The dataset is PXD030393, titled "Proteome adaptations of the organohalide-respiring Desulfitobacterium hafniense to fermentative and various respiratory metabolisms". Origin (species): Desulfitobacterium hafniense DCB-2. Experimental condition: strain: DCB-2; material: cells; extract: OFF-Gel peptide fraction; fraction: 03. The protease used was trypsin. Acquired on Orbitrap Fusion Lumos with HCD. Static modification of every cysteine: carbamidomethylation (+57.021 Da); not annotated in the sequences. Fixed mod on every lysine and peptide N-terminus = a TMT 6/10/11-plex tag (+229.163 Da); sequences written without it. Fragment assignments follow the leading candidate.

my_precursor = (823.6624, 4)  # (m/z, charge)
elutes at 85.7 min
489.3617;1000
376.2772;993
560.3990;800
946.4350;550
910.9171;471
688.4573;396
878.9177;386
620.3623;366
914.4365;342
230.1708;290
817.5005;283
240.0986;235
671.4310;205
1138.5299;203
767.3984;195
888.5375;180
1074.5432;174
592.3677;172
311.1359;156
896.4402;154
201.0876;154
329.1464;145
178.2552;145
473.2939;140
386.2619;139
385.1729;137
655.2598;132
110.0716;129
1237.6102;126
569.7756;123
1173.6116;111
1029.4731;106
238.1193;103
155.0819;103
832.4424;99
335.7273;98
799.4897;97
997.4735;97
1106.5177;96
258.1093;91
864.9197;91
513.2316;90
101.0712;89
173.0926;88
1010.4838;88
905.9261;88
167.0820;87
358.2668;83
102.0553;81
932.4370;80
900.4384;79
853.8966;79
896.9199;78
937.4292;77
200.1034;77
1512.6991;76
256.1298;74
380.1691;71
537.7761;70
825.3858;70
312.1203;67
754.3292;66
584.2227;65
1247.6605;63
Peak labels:
m/z 101.0712: imm. Q
m/z 102.0553: imm. E
m/z 110.0716: imm. H
m/z 173.0926: int AE-CO
m/z 200.1034: int QA
m/z 201.0876: int AE
m/z 230.1708: whole tag
m/z 238.1193: int APS-H2O
m/z 240.0986: int EQ-H2O
m/z 256.1298: int APS
m/z 258.1093: int EQ
m/z 311.1359: int AEQ-H2O
m/z 329.1464: int AEQ
m/z 358.2668: a2+
m/z 376.2772: y1+
m/z 380.1691: int HGNA
m/z 385.1729: int PSAE
m/z 386.2619: b2+
m/z 473.2939: b3+
m/z 489.3617: y2+
m/z 513.2316: int PSAEQ
m/z 560.3990: y3+
m/z 592.3677: a4+
m/z 620.3623: b4+
m/z 671.4310: y4-NH3+
m/z 688.4573: y4+
m/z 767.3984: b5+
m/z 799.4897: y5-H2O+
m/z 817.5005: y5+
m/z 825.3858: b12++
m/z 832.4424: b6-CH4SO+
m/z 853.8966: b13++
m/z 888.5375: y6+
m/z 896.4402: b6+
m/z 910.9171: b14++
m/z 937.4292: b15-H2O++
m/z 946.4350: b15++
m/z 1010.4838: b7+
m/z 1029.4731: b17-H2O++
m/z 1074.5432: b8-CH4SO+
m/z 1173.6116: b9-CH4SO+
m/z 1237.6102: b9+
m/z 1512.6991: b11+
Suggested sequence: GVSFM(ox)ENQVGW(diox)HGNAPSAEQAEQALK
Confidence: high, 85%
Next best: none in contention
PTMs: oxidation on M5 and dioxidation on W11; Formula: C136[13C]8H221N37[15N]2O47S; Monoisotopic mass: 3290.6032 Da; Bond coverage: 18 of 25; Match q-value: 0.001; From protein: Transketolase domain protein (Dhaf_4745, B8FYY8)